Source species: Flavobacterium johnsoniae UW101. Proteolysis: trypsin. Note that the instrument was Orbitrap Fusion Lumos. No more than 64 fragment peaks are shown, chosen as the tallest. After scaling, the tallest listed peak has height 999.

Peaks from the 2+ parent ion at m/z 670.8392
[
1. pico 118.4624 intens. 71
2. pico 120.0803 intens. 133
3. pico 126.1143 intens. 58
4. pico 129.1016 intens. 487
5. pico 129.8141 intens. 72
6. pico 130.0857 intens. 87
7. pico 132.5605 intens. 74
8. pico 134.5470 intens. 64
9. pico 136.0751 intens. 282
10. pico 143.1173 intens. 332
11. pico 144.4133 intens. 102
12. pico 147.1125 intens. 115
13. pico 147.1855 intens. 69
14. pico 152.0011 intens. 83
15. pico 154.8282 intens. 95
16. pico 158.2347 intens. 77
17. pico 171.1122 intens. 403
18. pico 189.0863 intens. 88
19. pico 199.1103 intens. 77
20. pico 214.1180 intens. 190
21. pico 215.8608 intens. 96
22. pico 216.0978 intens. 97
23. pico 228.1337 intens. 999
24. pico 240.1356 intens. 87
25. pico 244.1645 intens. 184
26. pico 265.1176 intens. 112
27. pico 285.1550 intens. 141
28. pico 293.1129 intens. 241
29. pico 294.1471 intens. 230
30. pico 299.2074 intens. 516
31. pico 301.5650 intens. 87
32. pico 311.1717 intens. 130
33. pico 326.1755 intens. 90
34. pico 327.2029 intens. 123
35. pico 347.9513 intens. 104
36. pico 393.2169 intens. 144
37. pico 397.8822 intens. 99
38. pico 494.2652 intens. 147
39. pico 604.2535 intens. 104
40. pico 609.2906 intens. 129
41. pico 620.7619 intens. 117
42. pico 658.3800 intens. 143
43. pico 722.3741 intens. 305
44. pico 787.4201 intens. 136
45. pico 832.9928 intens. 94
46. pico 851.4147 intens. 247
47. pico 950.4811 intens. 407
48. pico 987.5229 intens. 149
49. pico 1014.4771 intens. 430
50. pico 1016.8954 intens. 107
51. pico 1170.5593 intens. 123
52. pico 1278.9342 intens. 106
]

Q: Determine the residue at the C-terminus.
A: Lysine, K.

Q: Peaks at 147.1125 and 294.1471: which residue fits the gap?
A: The two peaks differ by 147.0346; this matches methionine (M) with oxidation, residue mass 147.0354.

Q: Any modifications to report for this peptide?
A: Yes, it has oxidation on M11.

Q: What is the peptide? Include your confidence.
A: VAGVYEIDTVM[Oxidation]K
P(correct): 99%

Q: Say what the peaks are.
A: {"y1-H2O": 129.1016, "y1-NH3": 130.0857, "imm. Y": 136.0751, "a2": 143.1173, "y1": 147.1125, "b2": 171.1122, "b3": 228.1337, "internal YE-CO": 265.1176, "internal YE": 293.1129, "y2": 294.1471, "a4": 299.2074, "b4": 327.2029, "y3": 393.2169, "y4": 494.2652, "y5": 609.2906, "y6-CH4SO": 658.3800, "y6": 722.3741, "y7-CH4SO": 787.4201, "y7": 851.4147, "y8-CH4SO": 950.4811, "y8": 1014.4771, "y10": 1170.5593}